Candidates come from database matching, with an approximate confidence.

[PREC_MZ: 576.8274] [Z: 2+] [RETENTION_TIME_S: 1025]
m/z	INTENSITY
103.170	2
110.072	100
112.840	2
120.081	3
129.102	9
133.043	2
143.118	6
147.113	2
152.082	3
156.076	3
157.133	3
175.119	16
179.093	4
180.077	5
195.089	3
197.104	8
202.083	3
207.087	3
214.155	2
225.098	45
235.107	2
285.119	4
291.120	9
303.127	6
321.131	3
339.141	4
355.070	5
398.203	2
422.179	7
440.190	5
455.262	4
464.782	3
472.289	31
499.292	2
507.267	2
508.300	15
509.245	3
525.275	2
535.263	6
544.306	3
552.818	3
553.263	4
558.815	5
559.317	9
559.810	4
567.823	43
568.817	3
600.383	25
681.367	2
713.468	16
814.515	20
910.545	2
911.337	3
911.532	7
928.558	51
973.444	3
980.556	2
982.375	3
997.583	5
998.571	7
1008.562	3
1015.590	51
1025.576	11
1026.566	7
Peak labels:
110.072  H immonium
175.119  y1
197.104  a2
202.083  int(SN)
207.087  b2-H2O
225.098  b2
321.131  b3-H2O
339.141  b3
422.179  b4-H2O
440.190  b4
455.262  y4-NH3
464.782  y8^2
472.289  y4
499.292  y9-H2O^2
508.300  y9^2
535.263  b5-H2O
567.823  precursor-H2O^2
600.383  y5
681.367  b6
713.468  y6
814.515  y7
910.545  y8-H2O
911.532  y8-NH3
928.558  y8
997.583  y9-H2O
998.571  y9-NH3
1015.590  y9
ID: HSNTIKPSIR
Reliability: 0.99
Molecular formula: C49H85N17O15; Mass error: -0.7 ppm; Bonds covered: 7 of 9; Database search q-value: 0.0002; Protein's organism: Clostridioides difficile

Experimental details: Derived from Clostridioides difficile 630. Recorded for this sample: strain: 630; material: spores; extract: total spore proteins, urea 8 M. Proteins were proteolysed with trypsin. Measured on Q Exactive HF (HCD).